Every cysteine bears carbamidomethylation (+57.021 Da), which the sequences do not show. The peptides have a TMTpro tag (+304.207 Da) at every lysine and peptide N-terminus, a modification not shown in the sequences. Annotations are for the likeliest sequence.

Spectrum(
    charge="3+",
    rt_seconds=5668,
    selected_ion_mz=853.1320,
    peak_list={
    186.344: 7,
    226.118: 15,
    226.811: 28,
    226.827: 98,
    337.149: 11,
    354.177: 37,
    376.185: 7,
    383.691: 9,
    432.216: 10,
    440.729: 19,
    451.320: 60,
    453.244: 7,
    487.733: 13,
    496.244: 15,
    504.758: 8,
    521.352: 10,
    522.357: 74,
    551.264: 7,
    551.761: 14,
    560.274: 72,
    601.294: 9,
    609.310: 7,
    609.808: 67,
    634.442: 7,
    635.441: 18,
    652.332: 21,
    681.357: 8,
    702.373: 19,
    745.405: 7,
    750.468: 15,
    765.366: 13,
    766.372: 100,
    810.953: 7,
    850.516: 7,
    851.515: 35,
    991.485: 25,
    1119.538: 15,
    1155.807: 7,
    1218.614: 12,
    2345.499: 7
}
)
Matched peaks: y(1) = 451.32, y(2) = 522.36, y(3) = 635.44, y(4) = 750.47, y(5) = 851.52, b(3) = 652.33, b(4) = 766.37, b(6) = 991.49, b(7) = 1119.54, b(8) = 1218.61, b(4)-CH4SO = 702.37, internal-PQ = 226.12, internal-PQQ = 354.18, internal-LDF = 376.19, internal-PQQV = 453.24, internal-PQQVLD = 681.36
Sequences that fit:
* M(+15.99)AENPQQVLDFLTDLAK (almost certain)
Molecular formula: C101[13C]14H187N23[15N]4O35S
Precursor error: -0.5 ppm
Matched intensity: 51%
Bond coverage: 10 of 16
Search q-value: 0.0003

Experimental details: Digested with trypsin. Data acquired on Orbitrap Fusion Lumos.